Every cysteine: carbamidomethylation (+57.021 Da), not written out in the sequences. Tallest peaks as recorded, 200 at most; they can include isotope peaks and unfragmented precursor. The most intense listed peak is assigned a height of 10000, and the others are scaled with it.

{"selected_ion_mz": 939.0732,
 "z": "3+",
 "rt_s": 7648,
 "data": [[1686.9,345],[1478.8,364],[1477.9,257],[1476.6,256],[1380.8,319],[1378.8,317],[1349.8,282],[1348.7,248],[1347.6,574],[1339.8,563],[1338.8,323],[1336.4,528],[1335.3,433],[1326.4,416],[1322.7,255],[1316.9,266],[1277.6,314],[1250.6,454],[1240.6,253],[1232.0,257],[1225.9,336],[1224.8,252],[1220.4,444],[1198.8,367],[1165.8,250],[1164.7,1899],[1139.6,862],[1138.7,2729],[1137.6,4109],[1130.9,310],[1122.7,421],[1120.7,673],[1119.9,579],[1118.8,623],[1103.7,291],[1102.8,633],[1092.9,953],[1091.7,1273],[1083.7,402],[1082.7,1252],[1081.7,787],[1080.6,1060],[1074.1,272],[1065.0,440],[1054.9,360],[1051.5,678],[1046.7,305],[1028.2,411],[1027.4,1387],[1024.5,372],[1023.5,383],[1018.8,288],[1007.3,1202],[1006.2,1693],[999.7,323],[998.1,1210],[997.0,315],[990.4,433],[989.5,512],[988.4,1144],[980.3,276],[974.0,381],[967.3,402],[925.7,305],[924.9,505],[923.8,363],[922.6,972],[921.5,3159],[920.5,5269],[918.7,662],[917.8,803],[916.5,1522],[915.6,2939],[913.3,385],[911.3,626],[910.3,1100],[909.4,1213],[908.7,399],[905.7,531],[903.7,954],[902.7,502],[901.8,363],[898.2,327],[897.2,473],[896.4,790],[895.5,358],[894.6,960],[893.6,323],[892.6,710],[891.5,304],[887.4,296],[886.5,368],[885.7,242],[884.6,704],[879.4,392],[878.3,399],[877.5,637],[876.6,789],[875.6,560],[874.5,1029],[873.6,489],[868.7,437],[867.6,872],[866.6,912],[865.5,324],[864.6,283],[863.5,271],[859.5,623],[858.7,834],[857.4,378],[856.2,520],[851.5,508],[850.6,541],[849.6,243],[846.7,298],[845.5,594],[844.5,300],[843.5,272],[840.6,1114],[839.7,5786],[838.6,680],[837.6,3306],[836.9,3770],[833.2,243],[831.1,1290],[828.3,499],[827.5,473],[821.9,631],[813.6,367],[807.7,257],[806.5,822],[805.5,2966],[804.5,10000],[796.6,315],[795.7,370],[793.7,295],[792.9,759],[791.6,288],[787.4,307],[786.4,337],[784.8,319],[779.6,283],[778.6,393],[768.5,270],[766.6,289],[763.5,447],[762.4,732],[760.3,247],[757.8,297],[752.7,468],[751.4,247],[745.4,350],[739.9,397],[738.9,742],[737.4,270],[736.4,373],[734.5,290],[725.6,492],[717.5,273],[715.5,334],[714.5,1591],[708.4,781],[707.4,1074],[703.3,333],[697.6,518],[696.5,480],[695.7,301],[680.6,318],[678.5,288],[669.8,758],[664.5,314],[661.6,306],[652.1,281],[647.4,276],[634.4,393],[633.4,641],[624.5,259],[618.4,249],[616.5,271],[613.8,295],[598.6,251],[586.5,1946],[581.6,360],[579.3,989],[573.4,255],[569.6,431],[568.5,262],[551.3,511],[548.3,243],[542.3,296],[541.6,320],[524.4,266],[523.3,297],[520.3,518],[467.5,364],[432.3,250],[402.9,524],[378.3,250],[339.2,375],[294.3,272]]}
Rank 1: N(deam)MNCIEM(ox)GGNPLENSGFEPGAFDGLK - 25% or NMN(deam)CIEM(ox)GGNPLENSGFEPGAFDGLK - 15% or NMNCIEM(ox)GGN(deam)PLENSGFEPGAFDGLK - 15% or NMNCIEM(ox)GGNPLEN(deam)SGFEPGAFDGLK - 10% or none of these - 35%
Too few site-determining ions to place the modification firmly.
Neutral mass: 2814.198 Da
Marked peaks for the first candidate:
432.3: y4
579.3: y5
707.4: y7
804.5: y8
1080.6: y10
1137.6: y11
1338.8: y13
839.7: y16^2+
1027.4: y20^2+
1091.7: y21^2+
915.6: y9-18
1082.7: y21-18^2+
831.1: b15-18^2+ or y16-17^2+
1006.2: b9-18 or b18^2+
805.5: y8 M+1
916.5: y9-18 M+1
1081.7: y10 M+1
1138.7: y11 M+1

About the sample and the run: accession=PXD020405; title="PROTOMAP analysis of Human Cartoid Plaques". The biological source of the sample is Homo sapiens. 100 µg protein extract separated on 10% SDS-PAGE; each lane cut into 22 bands, in-gel trypsin digestion; label-free LC-MS/MS on LTQ or LTQ Orbitrap Velos. Recorded for this sample: material: carotid atherosclerotic plaque tissue; clinical group: carotid atherosclerosis; method: SDS-PAGE in-gel tryptic digest, label-free LC-MS/MS; fraction: gel band 4. Protein digestion was performed with trypsin. Fragmentation type: CID. Fragment tolerance: 0.5 m/z.